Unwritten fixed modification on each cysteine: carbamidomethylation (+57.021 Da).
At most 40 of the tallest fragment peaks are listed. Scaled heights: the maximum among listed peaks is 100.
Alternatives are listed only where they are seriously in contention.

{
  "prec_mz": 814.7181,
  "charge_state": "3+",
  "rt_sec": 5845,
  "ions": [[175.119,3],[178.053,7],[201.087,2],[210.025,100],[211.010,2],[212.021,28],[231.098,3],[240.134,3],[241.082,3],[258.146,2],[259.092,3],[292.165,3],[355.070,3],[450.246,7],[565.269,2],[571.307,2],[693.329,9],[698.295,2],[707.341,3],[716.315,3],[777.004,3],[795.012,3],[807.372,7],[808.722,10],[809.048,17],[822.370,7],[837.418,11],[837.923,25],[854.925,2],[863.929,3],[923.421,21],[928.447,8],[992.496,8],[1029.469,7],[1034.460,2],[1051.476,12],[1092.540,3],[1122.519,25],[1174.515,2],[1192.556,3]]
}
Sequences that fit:
1. EEAEKEIAEYKAQTEQDFQR - 99%
Chemical formula: C104H160N28O40
Theoretical neutral mass: 2441.1347 Da
Precursor error: -0.9 ppm
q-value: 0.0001
Neutral mass: 2441.132 Da
Assigned peaks:
175.119  y1
450.246  y3
565.269  y4
693.329  y5
822.370  y6
923.421  y7
1051.476  y8
1122.519  y9
707.341  y11²⁺
807.372  y13²⁺
863.929  y14²⁺
928.447  y15²⁺
992.496  y16²⁺
1092.540  y18²⁺
259.092  b2
716.315  b6
1029.469  b9
1192.556  b10
1034.460  y8-NH3
854.925  y14-H2O²⁺
241.082  b2-H2O
698.295  b6-H2O
1174.515  b10-H2O
231.098  a2
808.722  prec-H2O³⁺
809.048  prec-NH3³⁺
201.087  int(EA)
240.134  int(EK-H2O)
258.146  int(EK)
292.165  int(YK)

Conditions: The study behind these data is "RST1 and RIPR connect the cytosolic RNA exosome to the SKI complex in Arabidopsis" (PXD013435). organism=Arabidopsis thaliana. Digestion of the proteins employed trypsin. Mass spectrometer used: Q Exactive.